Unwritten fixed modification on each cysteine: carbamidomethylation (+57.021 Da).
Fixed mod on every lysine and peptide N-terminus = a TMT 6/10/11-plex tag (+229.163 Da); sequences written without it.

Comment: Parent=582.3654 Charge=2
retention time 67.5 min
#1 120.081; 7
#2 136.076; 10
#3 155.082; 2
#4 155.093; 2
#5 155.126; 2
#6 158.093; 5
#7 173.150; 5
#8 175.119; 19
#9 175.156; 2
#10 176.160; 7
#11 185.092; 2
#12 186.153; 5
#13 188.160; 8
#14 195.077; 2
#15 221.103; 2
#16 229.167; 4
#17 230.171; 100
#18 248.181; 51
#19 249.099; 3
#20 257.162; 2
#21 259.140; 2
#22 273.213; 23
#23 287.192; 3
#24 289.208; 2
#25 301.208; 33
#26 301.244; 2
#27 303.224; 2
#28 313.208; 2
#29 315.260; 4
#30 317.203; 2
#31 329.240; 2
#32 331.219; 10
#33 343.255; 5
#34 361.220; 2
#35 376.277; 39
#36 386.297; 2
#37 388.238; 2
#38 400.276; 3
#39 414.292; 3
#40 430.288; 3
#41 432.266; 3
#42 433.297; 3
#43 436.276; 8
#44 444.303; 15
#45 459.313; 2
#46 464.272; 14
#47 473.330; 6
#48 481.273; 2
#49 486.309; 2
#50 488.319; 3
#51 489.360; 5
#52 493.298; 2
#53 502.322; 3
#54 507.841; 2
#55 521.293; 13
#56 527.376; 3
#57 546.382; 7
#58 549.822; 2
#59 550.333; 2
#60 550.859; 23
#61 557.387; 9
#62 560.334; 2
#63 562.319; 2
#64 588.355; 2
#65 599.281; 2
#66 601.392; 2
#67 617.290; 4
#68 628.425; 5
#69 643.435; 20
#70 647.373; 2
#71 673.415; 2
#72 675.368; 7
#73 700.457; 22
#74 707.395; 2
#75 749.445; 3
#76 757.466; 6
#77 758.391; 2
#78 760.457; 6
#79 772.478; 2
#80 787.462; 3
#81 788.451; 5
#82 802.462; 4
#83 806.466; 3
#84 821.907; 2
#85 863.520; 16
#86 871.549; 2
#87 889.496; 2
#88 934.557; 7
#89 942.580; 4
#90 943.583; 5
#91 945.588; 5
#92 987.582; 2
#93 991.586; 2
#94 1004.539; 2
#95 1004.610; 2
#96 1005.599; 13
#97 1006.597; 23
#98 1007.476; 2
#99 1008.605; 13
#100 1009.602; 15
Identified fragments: 230.171 cleaved tag | 376.277 y(1) | 301.208 b(1) | 273.213 a(1) | 700.457 y(5) | 643.435 y(4) | 863.520 y(6) | 464.272 b(2) | 521.293 b(3) | 136.076 Imm-Y | 436.276 a(2) | 546.382 y(3) | 675.368 b(5) | 760.457 a(6) | 788.451 b(6) | 489.360 y(2) | 432.266 y(6)^2+ | 493.298 a(3) | 647.373 a(5)
Candidates:
1. AYGPGLK (99%)
Molecular formula: C49[13C]8H92N10[15N]2O13 | Mass error: +4.0 ppm | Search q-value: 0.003 | Source protein: Filamin-C (Flnc, Q8VHX6) | Location: 1068-1074 | Measured neutral mass: 1162.716 Da | Order not fixed by the main ion series: none

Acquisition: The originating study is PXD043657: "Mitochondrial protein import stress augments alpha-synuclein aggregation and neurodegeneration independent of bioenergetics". The sample is from Mus musculus. The sample: material: spinal cord, Triton X-100 insoluble fraction; extract: 0.5% Triton X-100 insoluble fraction. The peptides come from proteins digested with trypsin. Tandem mass spectra were obtained on Orbitrap Fusion Lumos.